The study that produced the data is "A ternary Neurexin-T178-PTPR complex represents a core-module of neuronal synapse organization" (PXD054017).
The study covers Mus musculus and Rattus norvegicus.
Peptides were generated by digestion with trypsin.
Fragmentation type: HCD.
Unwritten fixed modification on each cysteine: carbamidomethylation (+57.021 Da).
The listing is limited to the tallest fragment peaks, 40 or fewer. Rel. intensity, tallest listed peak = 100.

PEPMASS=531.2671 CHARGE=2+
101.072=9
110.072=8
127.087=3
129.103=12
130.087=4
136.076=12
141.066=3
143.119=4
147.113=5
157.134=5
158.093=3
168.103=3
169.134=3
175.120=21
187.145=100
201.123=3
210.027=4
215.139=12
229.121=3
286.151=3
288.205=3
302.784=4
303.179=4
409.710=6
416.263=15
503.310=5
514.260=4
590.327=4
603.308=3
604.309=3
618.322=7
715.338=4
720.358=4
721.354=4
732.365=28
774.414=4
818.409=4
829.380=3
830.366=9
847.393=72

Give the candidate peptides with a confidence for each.
#1 TLDNSDLQR [confident, 99%]

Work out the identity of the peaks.
175.120: y1
303.179: y2
416.263: y3
618.322: y5
732.365: y6
847.393: y7
215.139: b2
158.093: y1-NH3
286.151: y2-NH3
514.260: y4-NH3
715.338: y6-NH3
829.380: y7-H2O
830.366: y7-NH3
187.145: a2
101.072: Imm-Q

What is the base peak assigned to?
m/z 187.145 is labelled a2, which refers to the first 2 residues (TL), charge 1+, minus CO.

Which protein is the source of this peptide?
ArfGAP with GTPase domain, ankyrin repeat and PH domain 1 (Agap1, A0A8I6AWZ3, Rattus norvegicus), residues 465 to 473 (not unique: other genes encoding it, 1).

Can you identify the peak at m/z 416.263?
m/z 416.263 is identified as y3, representing the last 3 residues (LQR), charge 1+.